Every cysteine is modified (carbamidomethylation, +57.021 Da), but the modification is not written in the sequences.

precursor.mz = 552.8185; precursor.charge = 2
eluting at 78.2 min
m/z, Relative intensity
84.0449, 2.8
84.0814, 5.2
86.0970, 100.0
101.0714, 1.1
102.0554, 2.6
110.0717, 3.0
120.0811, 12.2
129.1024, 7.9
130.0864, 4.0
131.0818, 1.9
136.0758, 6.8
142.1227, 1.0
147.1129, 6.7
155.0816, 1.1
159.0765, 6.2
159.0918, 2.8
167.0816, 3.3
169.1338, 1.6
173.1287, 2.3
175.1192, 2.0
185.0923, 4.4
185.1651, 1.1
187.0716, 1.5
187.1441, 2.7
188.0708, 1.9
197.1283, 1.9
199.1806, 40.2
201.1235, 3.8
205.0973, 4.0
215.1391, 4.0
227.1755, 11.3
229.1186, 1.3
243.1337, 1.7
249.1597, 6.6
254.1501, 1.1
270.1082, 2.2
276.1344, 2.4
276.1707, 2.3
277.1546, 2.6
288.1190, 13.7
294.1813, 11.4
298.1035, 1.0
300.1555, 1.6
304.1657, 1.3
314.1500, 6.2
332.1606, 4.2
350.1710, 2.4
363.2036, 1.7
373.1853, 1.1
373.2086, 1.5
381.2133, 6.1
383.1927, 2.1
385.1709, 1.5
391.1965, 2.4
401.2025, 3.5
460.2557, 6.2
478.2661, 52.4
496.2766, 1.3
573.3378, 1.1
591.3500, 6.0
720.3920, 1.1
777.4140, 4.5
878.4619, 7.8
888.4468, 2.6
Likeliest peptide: ILTGEIPSFK
Chance of being right: 0.99
PTMs: none
Molecular formula: C52H85N11O15
Calculated monoisotopic mass: 1103.6227 Da
Precursor mass error: -0.2 ppm
Intensity explained: 86%
Backbone bonds with an ion: 9 of 9
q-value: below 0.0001
Neutral mass: 1103.622 Da
Order taken from the database: none
Peaks accounted for: 86.0970 -> immonium L/I; 478.2661 -> y4; 199.1806 -> a2; 288.1190 -> internal-TGE; 120.0811 -> immonium F; 294.1813 -> y2; 227.1755 -> b2; 129.1024 -> y1-H2O; 878.4619 -> y8; 147.1129 -> y1; 314.1500 -> internal-PSF-H2O; 460.2557 -> y4-H2O; 159.0765 -> internal-TG; 381.2133 -> y3; 591.3500 -> y5; 84.0814 -> immonium K-NH3; 777.4140 -> y7; 185.0923 -> internal-PS; 332.1606 -> internal-PSF; 130.0864 -> y1-NH3; 215.1391 -> internal-LT; 401.2025 -> internal-LTGE; 167.0816 -> internal-PS-H2O; 84.0449 -> immonium E-H2O; 187.1441 -> internal-LT-CO; 102.0554 -> immonium E; 277.1546 -> y2-NH3; 276.1707 -> y2-H2O; 270.1082 -> internal-TGE-H2O; 131.0818 -> internal-TG-CO; 197.1283 -> internal-LT-H2O; 363.2036 -> y3-H2O; 243.1337 -> internal-EI; 300.1555 -> internal-GEI; 187.0716 -> internal-GE; 496.2766 -> y9²⁺; 720.3920 -> y6; 573.3378 -> y5-H2O

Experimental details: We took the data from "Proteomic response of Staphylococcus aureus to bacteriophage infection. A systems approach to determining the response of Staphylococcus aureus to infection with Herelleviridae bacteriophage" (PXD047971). Sample source (organism): Staphylococcus aureus. The sample: strain: SA191REV (sequence type 239); material: cells; medium: LB. Protein cleavage by trypsin. Spectra were acquired on Q Exactive HF.